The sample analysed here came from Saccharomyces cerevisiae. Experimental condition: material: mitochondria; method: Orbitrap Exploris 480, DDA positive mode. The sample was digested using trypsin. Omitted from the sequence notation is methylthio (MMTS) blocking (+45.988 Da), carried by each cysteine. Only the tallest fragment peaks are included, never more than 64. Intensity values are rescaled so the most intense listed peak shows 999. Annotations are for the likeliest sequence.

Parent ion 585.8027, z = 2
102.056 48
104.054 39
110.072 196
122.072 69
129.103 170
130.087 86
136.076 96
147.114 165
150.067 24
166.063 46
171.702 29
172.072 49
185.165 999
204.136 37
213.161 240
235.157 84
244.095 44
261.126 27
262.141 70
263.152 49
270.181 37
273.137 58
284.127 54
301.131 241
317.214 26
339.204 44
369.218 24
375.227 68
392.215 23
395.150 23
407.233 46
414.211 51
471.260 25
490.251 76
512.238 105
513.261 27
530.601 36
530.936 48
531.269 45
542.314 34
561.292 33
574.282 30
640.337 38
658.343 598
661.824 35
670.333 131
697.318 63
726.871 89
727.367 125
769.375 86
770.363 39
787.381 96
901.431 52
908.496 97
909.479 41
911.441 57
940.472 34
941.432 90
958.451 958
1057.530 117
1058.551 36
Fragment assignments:
147.114 → y1
262.141 → y2
375.227 → y3
490.251 → y4
561.292 → y5
658.343 → y6
787.381 → y7
901.431 → y8
958.451 → y9
1057.530 → y10
213.161 → b2
270.181 → b3
513.261 → b5
909.479 → b9
129.103 → y1-18
130.087 → y1-17
640.337 → y6-18
769.375 → y7-18
770.363 → y7-17
941.432 → y9-17
185.165 → a2
172.072 → int GN
244.095 → int NE
284.127 → int PAD
512.238 → int PADID
102.056 → immonium E
Sequence: LVGNEPADIDK
Conf.: high, 99%
PTMs: none
Calculated mass: 1169.5928 Da
Error: -1.7 ppm
Intensity explained: 67%
Cleavages seen: 10 of 10
Protein: Putative redox protein FMP46, mitochondrial (FMP46, P36141)
Position in protein: 117-127